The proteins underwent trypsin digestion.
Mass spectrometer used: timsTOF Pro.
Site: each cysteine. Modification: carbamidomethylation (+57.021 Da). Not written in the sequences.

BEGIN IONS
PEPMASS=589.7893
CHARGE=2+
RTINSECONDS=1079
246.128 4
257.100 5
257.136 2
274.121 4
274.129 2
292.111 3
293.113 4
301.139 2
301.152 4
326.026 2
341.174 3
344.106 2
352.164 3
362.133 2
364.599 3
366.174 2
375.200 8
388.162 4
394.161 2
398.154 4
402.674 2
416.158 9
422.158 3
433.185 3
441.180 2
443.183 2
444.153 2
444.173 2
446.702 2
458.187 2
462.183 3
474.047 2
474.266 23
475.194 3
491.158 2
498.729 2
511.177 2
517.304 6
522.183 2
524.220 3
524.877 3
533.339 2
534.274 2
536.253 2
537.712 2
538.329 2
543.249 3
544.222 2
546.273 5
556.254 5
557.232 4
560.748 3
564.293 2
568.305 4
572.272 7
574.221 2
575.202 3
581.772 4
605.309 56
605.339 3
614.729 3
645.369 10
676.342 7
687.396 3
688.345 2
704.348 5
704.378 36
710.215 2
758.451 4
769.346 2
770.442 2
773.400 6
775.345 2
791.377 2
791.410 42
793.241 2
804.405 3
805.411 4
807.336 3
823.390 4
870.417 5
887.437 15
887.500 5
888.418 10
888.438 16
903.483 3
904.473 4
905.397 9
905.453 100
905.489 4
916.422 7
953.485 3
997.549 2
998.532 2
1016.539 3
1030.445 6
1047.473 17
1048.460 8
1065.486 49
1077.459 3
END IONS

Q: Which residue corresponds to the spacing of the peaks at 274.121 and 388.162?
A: The difference is 114.041, which corresponds to asparagine (N), residue mass 114.043.

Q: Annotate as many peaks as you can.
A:
375.200  y(3)+ +AER
474.266  y(4)+ +V
605.309  y(5)+ +M
704.378  y(6)+ +V
791.410  y(7)+ +S
905.453  y(8)+ +N
1065.486  y(9)+ +C
274.121  b(2)+ +IC
388.162  b(3)+ +N
475.194  b(4)+ +S
773.400  y(7)-H2O+
887.437  y(8)-H2O+
888.418  y(8)-NH3+
1047.473  y(9)-H2O+
1048.460  y(9)-NH3+
556.254  b(5)-H2O+
246.128  a(2)+
301.152  int NSV
888.438  y(8)-H2O+ isotope

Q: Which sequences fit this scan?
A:
#1 ICNSVMVAER	0.99
Another precursor seems to contribute: YEELQITAGR, charge 2, m/z 590.31; its peaks: b(2)+ 293.113, b(3)+ 422.158, y(6)+ 645.369, y(7)+ 758.451, y(8)+ 887.500, y(9)+ 1016.539